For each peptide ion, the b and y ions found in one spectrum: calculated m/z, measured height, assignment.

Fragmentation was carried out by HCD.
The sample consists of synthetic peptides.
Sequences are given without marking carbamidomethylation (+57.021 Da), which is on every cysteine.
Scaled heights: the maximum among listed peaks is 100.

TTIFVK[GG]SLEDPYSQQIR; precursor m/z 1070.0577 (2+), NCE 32
175.119 5 y1
203.103 7 b2
288.203 4 y2
316.187 13 b3
416.262 4 y3
463.255 12 b4
544.320 7 y4
562.324 4 b5
631.352 5 y5
789.400 3 y12(2+)
794.416 2 y6
804.461 3 b6
838.934 2 y13(2+)
891.468 100 y7
1006.495 21 y8
1135.538 20 y9
1248.622 15 y10
1335.654 44 y11
1577.792 18 y12
1676.860 5 y13
1823.929 2 y14

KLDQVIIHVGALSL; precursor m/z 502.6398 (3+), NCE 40
110.071 96 Imm-H
132.102 100 y1
219.134 61 y2
242.186 8 b2
349.216 2 b6(2+)
357.213 8 b3
474.287 87 b8(2+)
485.272 5 b4
523.821 18 b9(2+)
552.332 71 b10(2+)
584.340 16 b5
587.851 32 b11(2+)
644.393 2 b12(2+)
697.424 24 b6
809.488 2 y8
810.508 72 b7
947.567 15 b8
1174.694 1 b11

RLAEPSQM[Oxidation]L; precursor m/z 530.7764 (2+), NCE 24
132.102 4 y1
270.192 2 b2
279.137 43 y2
327.682 2 b6(2+)
341.230 8 b3
391.711 11 b7(2+)
407.196 5 y3
465.229 100 b8(2+)
470.272 66 b4
494.228 2 y4
567.325 4 b5
591.281 34 y5
654.357 12 b6
720.323 2 y6
782.416 50 b7
929.451 8 b8

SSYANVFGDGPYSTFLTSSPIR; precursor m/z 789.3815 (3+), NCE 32
175.071 10 b2
175.119 43 y1
338.135 53 b3
385.256 39 y3
409.172 30 b4
472.288 60 y4
523.215 30 b5
559.320 14 y5
622.283 50 b6
660.367 69 y6
769.352 11 b7
773.452 100 y7
920.520 79 y8
1021.568 53 y9
1108.600 56 y10
1271.663 17 y11
1368.716 13 y12

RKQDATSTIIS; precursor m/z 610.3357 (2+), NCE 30
106.050 2 y1
219.134 45 y2
285.203 1 b2
332.218 1 y3
350.690 2 b6(2+)
394.206 3 b7(2+)
413.262 1 b3
444.730 63 b8(2+)
501.272 100 b9(2+)
528.289 9 b4
557.814 22 b10(2+)
599.326 8 b5
700.374 10 b6
787.406 5 b7
888.453 30 b8
1001.537 80 b9
1114.621 2 b10

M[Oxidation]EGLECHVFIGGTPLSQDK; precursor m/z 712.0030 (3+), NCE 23
277.085 31 b2
334.107 6 b3
344.187 25 y6(2+)
437.165 19 b7(2+)
447.191 12 b4
477.230 6 y4
486.699 50 b8(2+)
508.275 6 y10(2+)
560.234 69 b9(2+)
616.776 44 b10(2+)
645.286 19 b11(2+)
673.797 12 b12(2+)
687.367 69 y6
724.321 25 b13(2+)
779.888 12 y14(2+)
788.415 6 y7
844.409 25 y15(2+)
845.436 31 y8
873.323 6 b7
900.951 12 y16(2+)
902.458 100 y9
929.462 75 y17(2+)
972.391 6 b8
993.983 12 y18(2+)
1015.542 38 y10
1119.460 12 b9
1162.610 31 y11

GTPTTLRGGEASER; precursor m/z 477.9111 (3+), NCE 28
159.076 11 b2
175.119 3 y1
462.231 2 y4
487.754 5 y9(2+)
538.278 30 y10(2+)
588.802 46 y11(2+)
629.307 2 b13(2+)
637.328 100 y12(2+)

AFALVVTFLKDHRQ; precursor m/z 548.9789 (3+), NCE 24
219.113 28 b2
290.150 16 b3
403.234 5 b4
440.236 5 y3
472.259 1 y7(2+)
502.302 2 b5
522.783 4 y8(2+)
555.263 1 y4
572.317 17 y9(2+)
621.851 34 y10(2+)
678.393 34 y11(2+)
683.358 1 y5
713.912 100 y12(2+)
787.446 4 y13(2+)

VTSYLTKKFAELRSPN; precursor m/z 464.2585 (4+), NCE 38
133.061 18 y1
201.123 18 b2
230.114 27 y2
317.146 13 y3
468.605 4 y12(3+)
473.247 24 y4
531.291 30 y9(2+)
551.970 4 y14(3+)
570.327 11 b10(2+)
586.331 69 y5
595.338 28 y10(2+)
645.862 34 y11(2+)
702.404 44 y12(2+)
715.373 38 y6
783.936 18 y13(2+)
786.410 68 y7
827.452 14 y14(2+)
933.479 100 y8
1061.574 56 y9
1189.669 8 y10
1290.716 6 y11

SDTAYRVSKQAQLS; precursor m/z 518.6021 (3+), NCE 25
106.050 12 y1
203.066 33 b2
219.134 10 y2
304.114 8 b3
590.328 16 y10(2+)
625.846 27 y11(2+)
668.336 20 b12(2+)
676.370 100 y12(2+)
694.315 4 b6
724.878 12 b13(2+)
733.884 16 y13(2+)
880.416 4 b8